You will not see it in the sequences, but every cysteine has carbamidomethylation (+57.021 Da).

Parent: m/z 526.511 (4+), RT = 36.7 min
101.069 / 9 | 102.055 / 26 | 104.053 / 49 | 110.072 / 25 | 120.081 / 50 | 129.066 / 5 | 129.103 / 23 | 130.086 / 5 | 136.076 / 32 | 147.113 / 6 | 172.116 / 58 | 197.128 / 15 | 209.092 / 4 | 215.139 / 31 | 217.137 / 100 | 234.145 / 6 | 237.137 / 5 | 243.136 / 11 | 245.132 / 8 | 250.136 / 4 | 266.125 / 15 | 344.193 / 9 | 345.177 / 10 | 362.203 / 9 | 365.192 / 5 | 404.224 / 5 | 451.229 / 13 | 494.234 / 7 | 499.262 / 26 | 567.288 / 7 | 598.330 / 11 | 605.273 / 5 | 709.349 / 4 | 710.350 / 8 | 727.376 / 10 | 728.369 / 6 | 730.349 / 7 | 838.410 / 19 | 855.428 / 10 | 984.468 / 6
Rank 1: MIELNKENFEQEVHQSK
Match confidence: confident
Modified residues: none
Formula: C90H143N25O31S
Explained intensity: 68%
Cleavages seen: 9 of 16
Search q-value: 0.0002
Protein: Thioredoxin (trxA, S5ZZK6)
Explained peaks:
E immonium 102.055
M immonium 104.053
H immonium 110.072
F immonium 120.081
y1-H2O 129.103
y1-NH3 130.086
y1 147.113
a2 217.137
y2 234.145
internal-VH 237.137
b2 245.132
y4++ 250.136
internal-HQ 266.125
y3-H2O 344.193
y3-NH3 345.177
y3 362.203
internal-VHQ 365.192
internal-QEVH 494.234
y4 499.262
y5 598.330
y6-NH3 710.350
y6 727.376
y7-NH3 838.410
y7 855.428
y8 984.468

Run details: Experimental condition: organism: Treponema pedis; material: cell pellet. The enzyme used for digestion was trypsin. Recorded on Q Exactive.